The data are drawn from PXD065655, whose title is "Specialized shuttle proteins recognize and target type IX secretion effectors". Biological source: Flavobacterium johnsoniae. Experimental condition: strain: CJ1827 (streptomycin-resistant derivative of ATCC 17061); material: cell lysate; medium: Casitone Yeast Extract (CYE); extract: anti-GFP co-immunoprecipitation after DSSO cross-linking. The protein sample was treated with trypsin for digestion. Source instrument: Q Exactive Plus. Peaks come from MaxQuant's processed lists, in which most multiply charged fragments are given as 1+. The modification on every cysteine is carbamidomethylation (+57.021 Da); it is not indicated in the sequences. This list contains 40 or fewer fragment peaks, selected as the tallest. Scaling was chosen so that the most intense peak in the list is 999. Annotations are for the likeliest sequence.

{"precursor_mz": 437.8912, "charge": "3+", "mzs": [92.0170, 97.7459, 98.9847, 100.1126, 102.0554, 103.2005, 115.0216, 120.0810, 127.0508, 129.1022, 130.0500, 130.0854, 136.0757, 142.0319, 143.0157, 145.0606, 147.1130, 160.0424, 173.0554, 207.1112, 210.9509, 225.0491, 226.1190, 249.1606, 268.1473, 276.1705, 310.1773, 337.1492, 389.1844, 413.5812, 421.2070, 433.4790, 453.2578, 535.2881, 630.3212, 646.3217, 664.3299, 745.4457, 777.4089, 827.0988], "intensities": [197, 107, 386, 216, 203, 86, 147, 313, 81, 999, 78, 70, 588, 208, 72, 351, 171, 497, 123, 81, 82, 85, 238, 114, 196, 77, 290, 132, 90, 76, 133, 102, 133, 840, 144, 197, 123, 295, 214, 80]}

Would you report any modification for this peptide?
No modifications to list.

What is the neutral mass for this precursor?
M = (m/z − 1.00728) × 3 = 1310.652 Da.

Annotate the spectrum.
102.0554 Imm-E | 120.0810 Imm-F | 129.1022 y1-H2O+ | 130.0854 y1-NH3+ | 136.0757 Imm-Y | 145.0606 a2+ | 147.1130 y1+ | 173.0554 b2+ | 226.1190 PQ internal | 268.1473 y4++ | 276.1705 FK internal | 310.1773 y2+ | 389.1844 PQY internal | 421.2070 y3-NH3+ | 453.2578 y7++ | 535.2881 y4+ | 630.3212 b6-H2O+ | 646.3217 y5-H2O+ | 664.3299 y5+ | 777.4089 y6+

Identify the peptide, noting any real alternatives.
DGSFKIEPQYK
Confidence: 0.99

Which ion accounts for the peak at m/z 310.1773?
mz=310.1773; ion=y2+; description=the last 2 residues (YK), charge 1+